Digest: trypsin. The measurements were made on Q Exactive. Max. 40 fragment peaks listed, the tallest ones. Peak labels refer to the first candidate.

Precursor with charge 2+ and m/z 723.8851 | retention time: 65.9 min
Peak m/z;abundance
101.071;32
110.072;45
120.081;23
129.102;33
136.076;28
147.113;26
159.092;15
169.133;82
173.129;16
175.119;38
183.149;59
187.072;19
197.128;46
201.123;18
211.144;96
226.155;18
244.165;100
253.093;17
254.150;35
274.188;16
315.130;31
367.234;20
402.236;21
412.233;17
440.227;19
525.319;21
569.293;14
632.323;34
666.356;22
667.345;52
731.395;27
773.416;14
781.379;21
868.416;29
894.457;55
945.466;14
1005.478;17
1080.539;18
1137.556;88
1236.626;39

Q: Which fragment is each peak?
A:
- 147.11: y1+ +K
- 244.17: y2+ +P
- 402.24: y4+ +SA
- 632.32: y6+ +TE
- 731.40: y7+ +V
- 894.46: y8+ +Y
- 1080.54: y9+ +W
- 1137.56: y10+ +G
- 1236.63: y11+ +V
- 667.35: y12++ +P
- 211.14: b2+ +LP
- 367.23: b4+ +VG
- 129.10: y1-H2O+
- 226.16: y2-H2O+
- 183.15: a2+
- 169.13: internal PV-CO
- 173.13: internal VT-CO
- 197.13: internal PV
- 201.12: internal VT
- 254.15: internal PVG
- 440.23: internal PVGW
- 136.08: Imm-Y
- 159.09: Imm-W

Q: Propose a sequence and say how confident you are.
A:
1. LPVGWYVTESAPK (99%)

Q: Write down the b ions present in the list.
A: b2 and b4.

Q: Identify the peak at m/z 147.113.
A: m/z 147.113 is due to y1+, that is, the last residue (K), charge 1+.